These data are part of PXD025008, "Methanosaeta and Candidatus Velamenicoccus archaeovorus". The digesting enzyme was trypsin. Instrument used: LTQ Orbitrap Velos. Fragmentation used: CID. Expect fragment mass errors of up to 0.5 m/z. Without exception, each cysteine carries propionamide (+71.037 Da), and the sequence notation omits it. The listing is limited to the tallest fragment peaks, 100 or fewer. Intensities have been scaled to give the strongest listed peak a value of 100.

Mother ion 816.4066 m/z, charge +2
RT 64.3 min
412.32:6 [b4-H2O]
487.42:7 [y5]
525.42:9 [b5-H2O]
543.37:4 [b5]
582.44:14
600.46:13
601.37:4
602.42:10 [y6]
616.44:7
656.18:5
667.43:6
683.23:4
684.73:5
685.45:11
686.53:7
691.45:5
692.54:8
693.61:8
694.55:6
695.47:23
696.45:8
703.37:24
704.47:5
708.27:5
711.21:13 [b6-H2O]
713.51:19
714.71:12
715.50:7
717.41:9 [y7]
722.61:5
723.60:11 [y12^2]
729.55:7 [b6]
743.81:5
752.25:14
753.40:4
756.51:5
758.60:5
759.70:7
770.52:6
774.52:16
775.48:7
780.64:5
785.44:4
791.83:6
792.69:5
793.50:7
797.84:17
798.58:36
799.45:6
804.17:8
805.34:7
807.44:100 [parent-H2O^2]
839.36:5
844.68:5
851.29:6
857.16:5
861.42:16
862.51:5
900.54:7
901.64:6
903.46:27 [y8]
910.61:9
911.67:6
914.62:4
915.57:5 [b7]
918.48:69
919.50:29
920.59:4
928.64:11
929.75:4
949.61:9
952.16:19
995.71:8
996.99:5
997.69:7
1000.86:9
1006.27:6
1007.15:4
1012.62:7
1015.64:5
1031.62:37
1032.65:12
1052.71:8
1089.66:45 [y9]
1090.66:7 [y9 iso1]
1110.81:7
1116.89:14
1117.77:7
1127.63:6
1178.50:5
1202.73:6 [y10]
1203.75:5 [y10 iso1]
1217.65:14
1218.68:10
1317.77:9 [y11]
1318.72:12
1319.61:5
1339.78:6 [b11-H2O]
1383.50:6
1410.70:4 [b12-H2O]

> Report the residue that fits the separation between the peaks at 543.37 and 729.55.
The gap equals 186.18 and corresponds to tryptophan (W), which has a residue mass of 186.08.

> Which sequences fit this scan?
EGKDIWWDDLVAGK
Estimated probability: 99%
Next best: nothing close

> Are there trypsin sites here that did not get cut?
Total missed: 1 (after K3).

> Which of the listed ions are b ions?
b5, b6 and b7.

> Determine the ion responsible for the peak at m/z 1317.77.
m/z 1317.77, ion y11, the last 11 residues (DIWWDDLVAGK), charge 1+.

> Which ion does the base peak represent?
m/z 807.44 corresponds to parent-H2O^2, i.e. the whole peptide after loss of water.